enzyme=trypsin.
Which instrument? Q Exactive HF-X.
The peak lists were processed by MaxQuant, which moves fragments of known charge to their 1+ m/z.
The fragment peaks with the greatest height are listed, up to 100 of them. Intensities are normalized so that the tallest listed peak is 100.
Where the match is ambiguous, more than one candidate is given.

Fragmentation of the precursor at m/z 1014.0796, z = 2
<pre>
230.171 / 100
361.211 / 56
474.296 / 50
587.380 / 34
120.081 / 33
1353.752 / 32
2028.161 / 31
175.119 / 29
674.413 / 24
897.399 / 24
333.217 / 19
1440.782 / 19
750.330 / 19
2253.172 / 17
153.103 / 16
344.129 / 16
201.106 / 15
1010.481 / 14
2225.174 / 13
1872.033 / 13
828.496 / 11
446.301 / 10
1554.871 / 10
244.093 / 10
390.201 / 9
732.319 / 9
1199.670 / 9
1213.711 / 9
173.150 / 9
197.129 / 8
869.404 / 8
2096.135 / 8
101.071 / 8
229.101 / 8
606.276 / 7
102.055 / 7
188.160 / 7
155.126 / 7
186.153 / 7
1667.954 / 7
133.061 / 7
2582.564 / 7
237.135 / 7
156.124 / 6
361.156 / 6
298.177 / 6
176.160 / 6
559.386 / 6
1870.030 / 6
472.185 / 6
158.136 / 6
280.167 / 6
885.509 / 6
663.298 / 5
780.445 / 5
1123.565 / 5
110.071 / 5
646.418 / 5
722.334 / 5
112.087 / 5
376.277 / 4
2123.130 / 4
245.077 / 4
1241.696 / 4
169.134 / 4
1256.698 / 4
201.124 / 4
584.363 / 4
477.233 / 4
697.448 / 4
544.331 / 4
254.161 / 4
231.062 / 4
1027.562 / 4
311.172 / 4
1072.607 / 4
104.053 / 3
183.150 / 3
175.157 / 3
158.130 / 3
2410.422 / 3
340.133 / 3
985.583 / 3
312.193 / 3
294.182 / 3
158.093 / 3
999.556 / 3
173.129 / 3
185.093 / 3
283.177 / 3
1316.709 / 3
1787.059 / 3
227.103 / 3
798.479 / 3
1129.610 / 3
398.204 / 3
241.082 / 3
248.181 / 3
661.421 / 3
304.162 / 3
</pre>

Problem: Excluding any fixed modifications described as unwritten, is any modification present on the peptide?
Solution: Yes, it is modified: a TMT 6/10/11-plex tag on the N-terminus.

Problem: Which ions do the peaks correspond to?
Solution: 175.12 y1 +R; 1256.70 y13; 1353.75 y14 +P; 1440.78 y15 +S; 361.21 b1 +[TMT6plex]-M; 474.30 b2 +L; 587.38 b3 +L; 674.41 b4 +S; 885.51 b7 +PGG; 1199.67 b10 +VSQ; 158.09 y1-NH3; 333.22 a1; 446.30 a2; 559.39 a3; 646.42 a4; 280.17 LSP-H2O internal; 294.18 PLT-H2O internal; 298.18 LSP internal; 311.17 PGGV internal; 312.19 PLT internal; 398.20 PGGVS internal; 101.07 Imm-Q; 104.05 Imm-M; 112.09 Imm-R-NH3; 230.17 whole tag

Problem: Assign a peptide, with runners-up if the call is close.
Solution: [TMT6plex]-MLLSPGGVSQPLTASLAR
How sure: 99%
Not ruled out: -

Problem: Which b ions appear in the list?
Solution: b1, b2, b3, b4, b7 and b10.

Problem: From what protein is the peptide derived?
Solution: Coiled-coil domain-containing protein 137 (CCDC137, Q6PK04), residues 230 to 247.